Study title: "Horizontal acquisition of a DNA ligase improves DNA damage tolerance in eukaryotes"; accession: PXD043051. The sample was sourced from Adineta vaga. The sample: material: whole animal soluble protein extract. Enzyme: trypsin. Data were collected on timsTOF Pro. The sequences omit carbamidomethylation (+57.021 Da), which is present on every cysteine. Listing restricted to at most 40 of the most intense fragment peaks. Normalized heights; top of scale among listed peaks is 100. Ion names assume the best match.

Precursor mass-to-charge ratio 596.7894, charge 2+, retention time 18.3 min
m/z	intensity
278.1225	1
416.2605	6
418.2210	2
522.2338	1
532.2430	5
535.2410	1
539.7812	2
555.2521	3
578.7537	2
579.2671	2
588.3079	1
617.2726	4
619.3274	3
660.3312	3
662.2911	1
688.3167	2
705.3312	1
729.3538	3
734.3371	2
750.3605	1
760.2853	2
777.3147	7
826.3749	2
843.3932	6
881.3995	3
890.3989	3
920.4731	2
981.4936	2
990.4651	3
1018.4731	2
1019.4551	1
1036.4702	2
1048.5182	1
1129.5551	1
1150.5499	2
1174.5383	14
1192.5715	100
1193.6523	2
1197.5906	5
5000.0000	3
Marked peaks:
| m/z | ion |
|---|---|
| 1192.5715 | parent |
| 777.3147 | b7 |
| 416.2605 | y3 |
| 660.3312 | y5 |
| 890.3989 | b8 |
| 990.4651 | a9 |
| 1036.4702 | y9 |
| 418.2210 | b4 |
| 1018.4731 | b9 |
| 760.2853 | b7-NH3 |
| 662.2911 | b6 |
| 1019.4551 | y9-NH3 |
Possible identities: {"RGGFDEDLQR": "90%"}
Modified residues: none | Calculated monoisotopic mass: 1191.5632 Da | Backbone bonds with an ion: 7 of 9 | Precursor neutral mass: 1191.564 Da | Stretches of unproven order: G2-F4